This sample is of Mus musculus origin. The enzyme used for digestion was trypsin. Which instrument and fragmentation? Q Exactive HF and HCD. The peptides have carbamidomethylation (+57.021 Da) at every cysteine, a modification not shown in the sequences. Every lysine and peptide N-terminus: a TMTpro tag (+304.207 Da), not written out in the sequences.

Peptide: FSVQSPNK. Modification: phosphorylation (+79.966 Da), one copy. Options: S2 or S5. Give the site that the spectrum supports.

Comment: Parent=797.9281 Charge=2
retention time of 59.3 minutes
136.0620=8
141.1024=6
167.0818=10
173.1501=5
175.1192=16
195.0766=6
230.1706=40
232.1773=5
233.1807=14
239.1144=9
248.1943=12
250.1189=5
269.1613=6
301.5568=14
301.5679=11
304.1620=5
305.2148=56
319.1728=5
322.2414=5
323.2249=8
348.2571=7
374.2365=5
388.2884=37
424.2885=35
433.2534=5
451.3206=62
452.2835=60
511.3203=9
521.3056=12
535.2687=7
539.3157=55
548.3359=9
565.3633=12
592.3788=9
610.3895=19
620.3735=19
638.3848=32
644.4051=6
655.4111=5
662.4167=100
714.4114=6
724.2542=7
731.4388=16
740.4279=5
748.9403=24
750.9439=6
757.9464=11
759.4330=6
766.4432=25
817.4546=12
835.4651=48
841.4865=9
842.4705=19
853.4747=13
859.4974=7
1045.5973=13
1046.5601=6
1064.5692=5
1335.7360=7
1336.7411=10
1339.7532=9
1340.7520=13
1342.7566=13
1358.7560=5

Site assignment: S5 (FSVQS(+79.97)PNK). Looking at b2 at 539.3157, b3 at 638.3848 and b4 at 766.4432, the match is with S5, not with S2.

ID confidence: 0.99
Peaks accounted for:
m/z 305.2148: intact tag
m/z 424.2885: a1
m/z 451.3206: y1
m/z 452.2835: b1
m/z 511.3203: a2
m/z 521.3056: b2-H2O
m/z 539.3157: b2
m/z 548.3359: y2-NH3
m/z 565.3633: y2
m/z 610.3895: a3
m/z 620.3735: b3-H2O
m/z 638.3848: b3
m/z 644.4051: y3-H2O
m/z 662.4167: y3
m/z 731.4388: y4-H3PO4
m/z 748.9403: precursor-H3PO4^2+
m/z 766.4432: b4
m/z 835.4651: b5-H3PO4
m/z 859.4974: y5-H3PO4
m/z 1045.5973: y7-H3PO4
m/z 1046.5601: b7-H3PO4